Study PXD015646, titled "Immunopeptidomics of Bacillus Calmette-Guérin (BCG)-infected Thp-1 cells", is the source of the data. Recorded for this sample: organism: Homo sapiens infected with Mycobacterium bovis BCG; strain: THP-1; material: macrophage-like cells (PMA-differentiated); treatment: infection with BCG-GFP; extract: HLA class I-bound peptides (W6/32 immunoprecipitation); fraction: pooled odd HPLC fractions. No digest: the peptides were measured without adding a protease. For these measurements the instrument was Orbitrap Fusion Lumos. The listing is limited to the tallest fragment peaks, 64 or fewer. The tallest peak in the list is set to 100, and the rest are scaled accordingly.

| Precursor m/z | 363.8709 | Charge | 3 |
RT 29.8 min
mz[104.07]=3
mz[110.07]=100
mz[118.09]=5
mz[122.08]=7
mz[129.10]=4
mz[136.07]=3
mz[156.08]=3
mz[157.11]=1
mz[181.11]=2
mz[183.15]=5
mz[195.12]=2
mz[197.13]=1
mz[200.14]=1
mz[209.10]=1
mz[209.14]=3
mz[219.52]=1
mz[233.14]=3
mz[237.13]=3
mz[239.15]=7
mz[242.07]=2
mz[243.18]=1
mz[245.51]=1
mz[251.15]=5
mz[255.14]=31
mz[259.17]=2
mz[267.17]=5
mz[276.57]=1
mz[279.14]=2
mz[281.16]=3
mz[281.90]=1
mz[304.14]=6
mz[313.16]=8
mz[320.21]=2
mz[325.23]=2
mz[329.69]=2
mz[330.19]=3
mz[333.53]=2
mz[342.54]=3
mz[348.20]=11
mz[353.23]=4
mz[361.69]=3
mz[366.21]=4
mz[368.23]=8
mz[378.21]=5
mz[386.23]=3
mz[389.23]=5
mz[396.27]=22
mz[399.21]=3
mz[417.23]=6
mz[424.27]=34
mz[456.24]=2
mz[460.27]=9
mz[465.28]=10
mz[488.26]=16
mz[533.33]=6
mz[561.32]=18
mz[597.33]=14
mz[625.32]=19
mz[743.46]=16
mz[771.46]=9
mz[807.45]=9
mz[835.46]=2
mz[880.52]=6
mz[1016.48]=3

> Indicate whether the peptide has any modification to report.
Modified: yes (oxidation on M2).

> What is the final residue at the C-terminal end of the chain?
Valine (V).

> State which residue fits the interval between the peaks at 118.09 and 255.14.
The separation is 137.05, consistent with histidine (H) at residue mass 137.06.

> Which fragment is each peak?
y_1 = 118.09, y_2 = 255.14, y_3 = 368.23, y_4 = 465.28, y_4²⁺ = 233.14, b_2 = 304.14, b_3 = 417.23, b_4 = 488.26, b_5 = 625.32, b_5²⁺ = 313.16, b_6²⁺ = 361.69, b_7 = 835.46, y_2-H2O = 237.13, b_3-CH4SO = 353.23, b_4-CH4SO = 424.27, b_5-CH4SO = 561.32, b_7-CH4SO = 771.46, a_3 = 389.23, a_4 = 460.27, a_5 = 597.33, precursor-CH4SO³⁺ = 342.54, int(AH-CO) = 181.11, int(AH) = 209.10, int(LH) = 251.15, int(HPL) = 348.20, immonium H = 110.07

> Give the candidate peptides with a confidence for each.
RM[Oxidation]LAHPLHV [0.99]